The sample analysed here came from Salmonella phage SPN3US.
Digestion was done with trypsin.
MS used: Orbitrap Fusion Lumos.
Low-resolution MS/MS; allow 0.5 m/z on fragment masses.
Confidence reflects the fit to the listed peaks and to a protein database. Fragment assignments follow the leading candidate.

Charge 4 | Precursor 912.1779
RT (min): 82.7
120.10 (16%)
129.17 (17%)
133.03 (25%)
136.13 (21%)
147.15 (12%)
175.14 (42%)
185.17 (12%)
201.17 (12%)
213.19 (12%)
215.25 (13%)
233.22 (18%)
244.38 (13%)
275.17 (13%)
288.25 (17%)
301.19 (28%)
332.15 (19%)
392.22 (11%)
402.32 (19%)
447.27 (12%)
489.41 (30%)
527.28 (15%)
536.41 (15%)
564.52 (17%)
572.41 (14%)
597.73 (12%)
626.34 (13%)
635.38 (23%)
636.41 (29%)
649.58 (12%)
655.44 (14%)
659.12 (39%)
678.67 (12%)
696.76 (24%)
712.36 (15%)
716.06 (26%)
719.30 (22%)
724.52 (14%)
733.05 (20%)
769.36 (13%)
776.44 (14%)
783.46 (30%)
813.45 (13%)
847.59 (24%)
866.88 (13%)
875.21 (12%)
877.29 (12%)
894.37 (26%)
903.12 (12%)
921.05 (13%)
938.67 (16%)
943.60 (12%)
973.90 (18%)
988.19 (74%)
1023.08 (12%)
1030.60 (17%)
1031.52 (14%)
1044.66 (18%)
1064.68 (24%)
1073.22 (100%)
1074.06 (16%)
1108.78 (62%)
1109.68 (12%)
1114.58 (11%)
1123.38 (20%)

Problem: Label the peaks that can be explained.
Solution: 120.10 is Imm-F | 175.14 is y1 | 288.25 is y2 | 392.22 is y6^2 | 402.32 is y3 | 489.41 is y4 | 536.41 is y8^2 | 636.41 is y5 | 659.12 is b16^3 | 733.05 is b11^2 | 776.44 is b6 | 783.46 is y6 | 943.60 is b15-H2O^2 | 988.19 is b16^2 | 1044.66 is b17^2 | 1073.22 is b18^2

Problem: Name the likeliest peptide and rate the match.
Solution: VRDEFETFFHRPQTLALGVC(+57.02)NGC(+57.02)QM(+15.99)M(+15.99)SNLR (confident, 99%)

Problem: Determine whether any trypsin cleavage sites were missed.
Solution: 1, namely after R2.

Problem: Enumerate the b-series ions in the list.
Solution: b6, b11, b16, b17 and b18.